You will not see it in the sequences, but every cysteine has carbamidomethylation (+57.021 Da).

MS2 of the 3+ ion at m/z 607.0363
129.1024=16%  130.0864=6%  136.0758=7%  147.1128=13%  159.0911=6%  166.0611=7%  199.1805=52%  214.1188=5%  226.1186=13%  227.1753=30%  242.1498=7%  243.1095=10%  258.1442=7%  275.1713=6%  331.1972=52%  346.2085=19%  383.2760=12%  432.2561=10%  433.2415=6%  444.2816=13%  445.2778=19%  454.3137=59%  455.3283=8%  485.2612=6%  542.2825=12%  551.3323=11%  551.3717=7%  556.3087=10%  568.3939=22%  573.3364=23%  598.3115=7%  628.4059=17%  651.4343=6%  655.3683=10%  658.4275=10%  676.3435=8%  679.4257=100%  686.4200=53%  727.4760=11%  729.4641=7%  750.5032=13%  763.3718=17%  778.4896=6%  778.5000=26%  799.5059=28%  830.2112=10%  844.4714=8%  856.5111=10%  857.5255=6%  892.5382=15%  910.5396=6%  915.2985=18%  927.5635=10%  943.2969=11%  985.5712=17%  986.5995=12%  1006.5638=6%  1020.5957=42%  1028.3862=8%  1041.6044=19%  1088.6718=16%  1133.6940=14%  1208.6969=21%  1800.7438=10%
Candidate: RLIAPQVNQLLQVAQK
Chance of being right: 0.99
Elemental formula: C81H143N25O22
Error: +1.7 ppm
Matched intensity: 58%
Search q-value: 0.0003
Precursor neutral mass: 1818.087 Da
Interpreted peaks:
129.1024=16%(y1-H2O)  130.0864=6%(y1-NH3)  136.0758=7%(unknown)  147.1128=13%(y1)  159.0911=6%(unknown)  166.0611=7%(unknown)  199.1805=52%(int. LI-CO)  214.1188=5%(int. VN)  226.1186=13%(int. PQ)  227.1753=30%(int. LI)  242.1498=7%(int. QL)  243.1095=10%(int. NQ)  258.1442=7%(y2-NH3)  275.1713=6%(y2)  331.1972=52%(unknown)  346.2085=19%(y3)  383.2760=12%(b3)  432.2561=10%(unknown)  433.2415=6%(unknown)  444.2816=13%(unknown)  445.2778=19%(y4)  454.3137=59%(b4)  455.3283=8%(unknown)  485.2612=6%(unknown)  542.2825=12%(unknown)  551.3323=11%(unknown)  551.3717=7%(b5)  556.3087=10%(y5-NH3)  568.3939=22%(unknown)  573.3364=23%(y5)  598.3115=7%(unknown)  628.4059=17%(unknown)  651.4343=6%(a6)  655.3683=10%(unknown)  658.4275=10%(unknown)  676.3435=8%(unknown)  679.4257=100%(b6)  686.4200=53%(y6)  727.4760=11%(unknown)  729.4641=7%(unknown)  750.5032=13%(a7)  763.3718=17%(unknown)  778.4896=6%(b7)  778.5000=26%(unknown)  799.5059=28%(y7)  830.2112=10%(unknown)  844.4714=8%(unknown)  856.5111=10%(unknown)  857.5255=6%(unknown)  892.5382=15%(b8)  910.5396=6%(y8-NH3)  915.2985=18%(unknown)  927.5635=10%(y8)  943.2969=11%(unknown)  985.5712=17%(unknown)  986.5995=12%(unknown)  1006.5638=6%(unknown)  1020.5957=42%(b9)  1028.3862=8%(unknown)  1041.6044=19%(y9)  1088.6718=16%(unknown)  1133.6940=14%(unknown)  1208.6969=21%(unknown)  1800.7438=10%(unknown)

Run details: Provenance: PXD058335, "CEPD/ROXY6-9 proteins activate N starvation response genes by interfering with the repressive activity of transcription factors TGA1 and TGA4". The sample material stems from Arabidopsis thaliana. Experimental condition: strain: Col-0; material: root; treatment: biotin 150 µM, 1 h; extract: streptavidin pull-down of biotinylated proteins. The protease here was trypsin. Instrument = Q Exactive HF. Processing: isotope clusters collapsed and converted to charge 1; other peaks left as measured.